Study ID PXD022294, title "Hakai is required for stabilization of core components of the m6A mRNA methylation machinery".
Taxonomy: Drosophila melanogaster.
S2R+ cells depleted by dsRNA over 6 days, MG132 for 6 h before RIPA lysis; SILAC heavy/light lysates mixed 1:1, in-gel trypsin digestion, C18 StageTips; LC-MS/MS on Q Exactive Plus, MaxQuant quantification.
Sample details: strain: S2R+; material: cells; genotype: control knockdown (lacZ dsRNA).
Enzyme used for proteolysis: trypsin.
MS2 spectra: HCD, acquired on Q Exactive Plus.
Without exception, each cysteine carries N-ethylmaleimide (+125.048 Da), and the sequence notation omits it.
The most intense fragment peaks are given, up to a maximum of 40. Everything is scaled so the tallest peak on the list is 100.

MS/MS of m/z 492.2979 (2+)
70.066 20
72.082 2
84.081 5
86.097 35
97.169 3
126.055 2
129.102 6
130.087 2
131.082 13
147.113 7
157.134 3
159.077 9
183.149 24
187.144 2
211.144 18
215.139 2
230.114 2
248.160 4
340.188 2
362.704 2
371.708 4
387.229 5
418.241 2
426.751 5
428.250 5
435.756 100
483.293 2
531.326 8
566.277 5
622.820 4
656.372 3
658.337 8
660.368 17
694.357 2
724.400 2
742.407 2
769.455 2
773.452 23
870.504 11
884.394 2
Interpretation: LPIEIRDK (0.99)
Elemental formula: C44H78N12O13 | Calculated mass: 982.5811 Da | Precursor error: +0.1 ppm | Share of listed intensity explained: 79% | Bonds covered: 6 of 7 | Protein match: Pyruvate carboxylase (Pcb, Q0E9E2) | Protein's organism: Drosophila melanogaster | Stretches of unproven order: R6-D7
Annotated peaks:
70.066 20 imm(P)
72.082 2 unassigned
84.081 5 imm(K-NH3)
86.097 35 imm(L/I)
97.169 3 unassigned
126.055 2 unassigned
129.102 6 y1-H2O
130.087 2 y1-NH3
131.082 13 unassigned
147.113 7 y1
157.134 3 unassigned
159.077 9 unassigned
183.149 24 a2
187.144 2 unassigned
211.144 18 b2
215.139 2 unassigned
230.114 2 unassigned
248.160 4 unassigned
340.188 2 internal PIE
362.704 2 unassigned
371.708 4 unassigned
387.229 5 y6++
418.241 2 y3
426.751 5 y7-H2O++
428.250 5 unassigned
435.756 100 y7++
483.293 2 parent-H2O++
531.326 8 y4
566.277 5 unassigned
622.820 4 unassigned
656.372 3 unassigned
658.337 8 unassigned
660.368 17 y5
694.357 2 unassigned
724.400 2 internal PIEIRD
742.407 2 unassigned
769.455 2 unassigned
773.452 23 y6
870.504 11 y7
884.394 2 unassigned